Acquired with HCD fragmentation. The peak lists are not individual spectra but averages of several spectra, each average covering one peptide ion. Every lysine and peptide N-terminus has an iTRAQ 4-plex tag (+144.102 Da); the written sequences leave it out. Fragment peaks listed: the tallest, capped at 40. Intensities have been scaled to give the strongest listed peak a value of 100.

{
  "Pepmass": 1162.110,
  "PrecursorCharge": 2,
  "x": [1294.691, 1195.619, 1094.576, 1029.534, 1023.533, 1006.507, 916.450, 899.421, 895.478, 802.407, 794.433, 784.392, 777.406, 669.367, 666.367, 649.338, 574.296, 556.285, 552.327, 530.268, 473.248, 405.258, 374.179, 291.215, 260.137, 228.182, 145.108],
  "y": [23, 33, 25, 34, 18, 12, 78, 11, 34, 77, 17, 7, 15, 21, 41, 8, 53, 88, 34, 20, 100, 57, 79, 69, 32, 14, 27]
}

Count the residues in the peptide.
18 amino acid residues.

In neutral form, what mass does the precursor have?
The neutral mass is 2322.205 Da, from (m/z − 1.00728) × 2.

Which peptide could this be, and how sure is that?
DNVTLDNIVTAQTQNFNK
Confidence: 0.99

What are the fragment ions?
- y1, 291.215
- y2, 405.258
- y3, 552.327
- y4, 666.367
- y5, 794.433
- y6, 895.478
- y7, 1023.533
- y8, 1094.576
- y9, 1195.619
- y10, 1294.691
- b1, 260.137
- b2, 374.179
- b3, 473.248
- b4, 574.296
- b6, 802.407
- b7, 916.450
- b8, 1029.534
- y4-NH3, 649.338
- y5-NH3, 777.406
- y7-NH3, 1006.507
- b4-H2O, 556.285
- b5-H2O, 669.367
- b6-H2O, 784.392
- b7-NH3, 899.421
- tag ion, 145.108

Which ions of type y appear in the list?
y1, y2, y3, y4, y5, y6, y7, y8, y9 and y10.

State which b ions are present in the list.
b1, b2, b3, b4, b6, b7 and b8.

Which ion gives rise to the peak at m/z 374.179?
The m/z 374.179 peak is b2, meaning the first 2 residues (DN), charge 1+.